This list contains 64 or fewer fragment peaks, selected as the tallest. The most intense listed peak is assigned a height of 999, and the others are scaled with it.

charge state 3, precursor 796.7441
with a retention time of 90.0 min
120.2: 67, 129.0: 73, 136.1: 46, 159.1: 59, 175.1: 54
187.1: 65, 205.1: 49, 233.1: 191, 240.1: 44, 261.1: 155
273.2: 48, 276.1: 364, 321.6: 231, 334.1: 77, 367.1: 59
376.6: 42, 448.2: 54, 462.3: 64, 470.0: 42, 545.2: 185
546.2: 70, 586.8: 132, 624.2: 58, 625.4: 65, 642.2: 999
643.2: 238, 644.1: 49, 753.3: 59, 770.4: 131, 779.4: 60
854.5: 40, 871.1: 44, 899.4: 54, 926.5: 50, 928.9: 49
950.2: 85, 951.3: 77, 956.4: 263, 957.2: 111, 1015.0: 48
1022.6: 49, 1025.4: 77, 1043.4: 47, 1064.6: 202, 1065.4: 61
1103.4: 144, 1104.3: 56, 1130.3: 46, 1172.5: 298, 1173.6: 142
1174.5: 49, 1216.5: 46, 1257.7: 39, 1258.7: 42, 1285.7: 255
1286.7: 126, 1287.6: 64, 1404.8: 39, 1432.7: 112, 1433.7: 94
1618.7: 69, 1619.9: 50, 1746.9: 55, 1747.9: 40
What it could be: {"FIVEGLRDLELFGEQPPGDTR": 0.99}
Modifications: none
Chemical formula: C107H166N28O34
Matched intensity: 74%
Cleavages seen: 15 of 20
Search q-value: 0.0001
Protein: STE20-related kinase adapter protein alpha (Strada, Q3UUJ4)
Residues: 19-39
Species: Mus musculus
Neutral mass: 2387.210 Da
Identified fragments: 175.1 = y1; 233.1 = a2; 261.1 = b2; 273.2 = y5^2+; 276.1 = y2; 321.6 = y6^2+; 448.2 = y4; 545.2 = y5; 546.2 = b5; 586.8 = b10^2+; 624.2 = y6-18; 642.2 = y6; 753.3 = y7-17; 770.4 = y7; 899.4 = y8; 950.2 = y17^2+; 956.4 = y9; 957.2 = y9 M+1; 1015.0 = y18^2+; 1025.4 = b9-18; 1043.4 = b9; 1064.6 = y19^2+; 1103.4 = y10; 1104.3 = y10 M+1; 1172.5 = b10; 1173.6 = b10 M+1; 1216.5 = y11; 1285.7 = b11; 1286.7 = b11 M+1; 1432.7 = b12; 1433.7 = b12 M+1; 1618.7 = b14; 1619.9 = b14 M+1; 1746.9 = b15; 1747.9 = b15 M+1

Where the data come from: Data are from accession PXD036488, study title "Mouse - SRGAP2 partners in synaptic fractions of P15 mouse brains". Species of origin: Mus musculus. Sample details: strain: Swiss; material: brain synaptic membrane fraction; time: postnatal day 15; extract: co-immunoprecipitation, on-bead tryptic digest. The proteins had been digested by trypsin. Instrument: Orbitrap Fusion, HCD. Low-resolution MS/MS; allow 0.5 m/z on fragment masses.